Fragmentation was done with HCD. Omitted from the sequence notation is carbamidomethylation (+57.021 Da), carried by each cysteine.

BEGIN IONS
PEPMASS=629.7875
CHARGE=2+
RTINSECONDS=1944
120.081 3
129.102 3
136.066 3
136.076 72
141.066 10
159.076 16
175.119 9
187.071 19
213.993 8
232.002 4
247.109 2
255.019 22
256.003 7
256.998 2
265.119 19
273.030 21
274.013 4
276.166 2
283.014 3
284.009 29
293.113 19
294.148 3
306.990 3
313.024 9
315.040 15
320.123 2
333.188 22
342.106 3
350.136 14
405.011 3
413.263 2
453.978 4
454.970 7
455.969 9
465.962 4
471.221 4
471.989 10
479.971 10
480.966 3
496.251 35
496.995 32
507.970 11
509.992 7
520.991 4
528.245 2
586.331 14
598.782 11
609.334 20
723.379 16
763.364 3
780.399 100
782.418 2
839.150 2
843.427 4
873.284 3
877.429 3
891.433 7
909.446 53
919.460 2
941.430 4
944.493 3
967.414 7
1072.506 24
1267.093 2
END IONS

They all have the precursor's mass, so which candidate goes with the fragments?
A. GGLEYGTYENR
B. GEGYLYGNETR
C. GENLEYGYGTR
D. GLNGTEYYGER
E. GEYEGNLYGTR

E: GEYEGNLYGTR.

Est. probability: 0.99
Peak labels:
136.076	imm Y
159.076	a2
175.119	y1
187.071	b2
265.119	internal EY-CO
276.166	y2
293.113	internal EY
333.188	y3
350.136	b3
496.251	y4
528.245	y9-NH3++
609.334	y5
723.379	y6
780.399	y7
891.433	y8-H2O
909.446	y8
1072.506	y9